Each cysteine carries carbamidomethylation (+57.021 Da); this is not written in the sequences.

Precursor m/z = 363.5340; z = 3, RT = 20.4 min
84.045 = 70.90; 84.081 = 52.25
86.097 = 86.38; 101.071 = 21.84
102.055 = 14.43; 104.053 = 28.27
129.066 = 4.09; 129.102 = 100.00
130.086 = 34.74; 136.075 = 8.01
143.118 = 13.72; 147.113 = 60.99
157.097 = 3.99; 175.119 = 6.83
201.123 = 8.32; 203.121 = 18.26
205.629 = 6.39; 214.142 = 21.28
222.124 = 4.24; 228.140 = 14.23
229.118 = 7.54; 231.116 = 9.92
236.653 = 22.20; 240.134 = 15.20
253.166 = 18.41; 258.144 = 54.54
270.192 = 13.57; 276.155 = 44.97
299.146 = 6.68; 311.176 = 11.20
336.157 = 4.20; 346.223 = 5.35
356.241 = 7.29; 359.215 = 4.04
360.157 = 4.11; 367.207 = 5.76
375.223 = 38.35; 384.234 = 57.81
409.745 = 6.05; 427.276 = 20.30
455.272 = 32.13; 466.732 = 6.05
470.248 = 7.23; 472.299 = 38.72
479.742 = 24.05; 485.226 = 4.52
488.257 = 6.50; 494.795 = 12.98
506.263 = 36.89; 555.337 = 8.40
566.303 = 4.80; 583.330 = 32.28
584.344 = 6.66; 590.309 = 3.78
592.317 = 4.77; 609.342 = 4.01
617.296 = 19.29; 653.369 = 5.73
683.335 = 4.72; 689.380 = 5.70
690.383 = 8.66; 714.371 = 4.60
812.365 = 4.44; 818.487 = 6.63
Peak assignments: imm(E-H2O) at 84.045; imm(K-NH3) at 84.081; imm(L/I) at 86.097; imm(Q) at 101.071; imm(E) at 102.055; imm(M) at 104.053; y1-H2O at 129.102; y1-NH3 at 130.086; y1 at 147.113; internal VE-CO at 201.123; internal MV-CO at 203.121; b4(2+) at 228.140; internal VE at 229.118; internal MV at 231.116; b2-NH3 at 253.166; y2-H2O at 258.144; b2 at 270.192; y2 at 276.155; a3 at 356.241; internal MVE at 360.157; b3-NH3 at 367.207; y3 at 375.223; b3 at 384.234; a4 at 427.276; b4 at 455.272; internal RNAQ at 470.248; y8-NH3(2+) at 479.742; y8(2+) at 488.257; y4 at 506.263; a5 at 555.337; b5-NH3 at 566.303; b5 at 583.330; y5-NH3 at 617.296; b6 at 714.371
Peptide: IRNAQMVEK [0.99]
Mods: none; Bond coverage: 8 of 8; Precursor neutral mass: 1087.580 Da

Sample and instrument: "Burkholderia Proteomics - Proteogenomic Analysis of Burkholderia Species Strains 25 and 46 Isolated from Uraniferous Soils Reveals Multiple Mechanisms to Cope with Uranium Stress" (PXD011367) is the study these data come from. The sample material stems from Burkholderia sp. H5.7(2011). Sample conditions: strain: SRS-46; genome: SAMN08567954; material: cells; treatment: uranyl nitrate; dose: 1000 µM uranium; time: 1 day; medium: 4 M medium with 0.04% yeast extract. Digested with trypsin. Acquisition was done on Q Exactive.